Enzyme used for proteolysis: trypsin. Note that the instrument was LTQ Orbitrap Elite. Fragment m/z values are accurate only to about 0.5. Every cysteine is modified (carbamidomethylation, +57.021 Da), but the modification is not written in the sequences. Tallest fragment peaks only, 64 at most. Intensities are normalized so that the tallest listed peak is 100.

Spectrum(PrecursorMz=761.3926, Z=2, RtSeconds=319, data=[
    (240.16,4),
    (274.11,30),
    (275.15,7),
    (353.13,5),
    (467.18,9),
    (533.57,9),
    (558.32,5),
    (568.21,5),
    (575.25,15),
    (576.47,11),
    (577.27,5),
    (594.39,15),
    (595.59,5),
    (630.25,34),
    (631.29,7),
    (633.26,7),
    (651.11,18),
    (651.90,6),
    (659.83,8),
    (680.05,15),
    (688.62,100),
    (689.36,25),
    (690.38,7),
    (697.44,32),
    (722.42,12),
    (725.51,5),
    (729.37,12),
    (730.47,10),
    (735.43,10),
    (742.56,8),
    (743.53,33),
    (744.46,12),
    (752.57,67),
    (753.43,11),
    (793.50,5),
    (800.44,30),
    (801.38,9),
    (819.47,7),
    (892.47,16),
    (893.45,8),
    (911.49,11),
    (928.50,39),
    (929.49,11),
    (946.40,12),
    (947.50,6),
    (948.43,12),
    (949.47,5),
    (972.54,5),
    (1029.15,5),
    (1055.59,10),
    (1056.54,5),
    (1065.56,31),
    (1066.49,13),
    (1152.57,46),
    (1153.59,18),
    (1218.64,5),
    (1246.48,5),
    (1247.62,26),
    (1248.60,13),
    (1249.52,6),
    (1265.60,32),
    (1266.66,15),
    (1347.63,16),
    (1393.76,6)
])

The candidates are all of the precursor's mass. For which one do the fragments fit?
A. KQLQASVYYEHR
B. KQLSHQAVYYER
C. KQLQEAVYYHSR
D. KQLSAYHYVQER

Answer: B (KQLSHQAVYYER). Match counts for b and y ions: 7 for A, 20 for B, 9 for C and 10 for D.

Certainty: very high
Fragment ions: {"b2-NH3": 240.16, "y3": 467.18, "y8++": 533.57, "b5": 594.39, "b5 iso1": 595.59, "y4": 630.25, "y4 iso1": 631.29, "y10++": 633.26, "y11++": 697.44, "b6": 722.42, "y5": 729.37, "precursor-H2O++": 752.57, "b7": 793.50, "y6": 800.44, "y6 iso1": 801.38, "b8": 892.47, "b8 iso1": 893.45, "y7-NH3": 911.49, "y7": 928.50, "y7 iso1": 929.49, "b9": 1055.59, "b9 iso1": 1056.54, "y8": 1065.56, "y8 iso1": 1066.49, "y9": 1152.57, "y9 iso1": 1153.59, "b10": 1218.64, "y10-H2O": 1247.62, "y10": 1265.60, "y10 iso1": 1266.66, "b11": 1347.63, "y11": 1393.76}